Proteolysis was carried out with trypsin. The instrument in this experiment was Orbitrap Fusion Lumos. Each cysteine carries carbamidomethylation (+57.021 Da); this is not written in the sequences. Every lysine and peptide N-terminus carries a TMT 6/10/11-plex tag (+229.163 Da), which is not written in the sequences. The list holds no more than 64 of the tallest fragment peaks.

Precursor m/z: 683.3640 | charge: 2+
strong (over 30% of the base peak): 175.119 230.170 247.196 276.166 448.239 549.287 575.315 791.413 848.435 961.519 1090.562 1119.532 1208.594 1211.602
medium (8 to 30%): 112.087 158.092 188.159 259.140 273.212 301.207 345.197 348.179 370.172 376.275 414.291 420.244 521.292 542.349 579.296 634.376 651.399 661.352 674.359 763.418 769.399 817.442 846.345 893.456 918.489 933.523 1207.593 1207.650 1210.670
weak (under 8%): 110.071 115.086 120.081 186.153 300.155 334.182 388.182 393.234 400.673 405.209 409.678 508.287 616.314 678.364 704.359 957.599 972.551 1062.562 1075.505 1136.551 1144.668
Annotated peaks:
175.119: y1 +R
276.166: y2 +T
405.209: y3 +E
575.315: y5 +GI
704.359: y6 +E
817.442: y7 +I
918.489: y8 +T
448.239: b1 +W(+31.99)
549.287: b2 +T
791.413: b4 +IE
848.435: b5 +G
961.519: b6 +I
1090.562: b7 +E
158.092: y1-17
259.140: y2-17
388.182: y3-17
420.244: a1
521.292: a2
634.376: a3
763.418: a4
933.523: a6
1062.562: a7
674.359: precursor-18^2
300.155: int. IEG
112.087: immonium R-17
230.170: tag ion
Best match: W(+31.99)TIEGIETR
Match confidence: 90%
Alternative assignments: n/a
Modified residues: dioxidation on W1
Molecular formula: C57[13C]4H97N14[15N]O20
Explained intensity: 61%
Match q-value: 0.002
Measured neutral mass: 1364.713 Da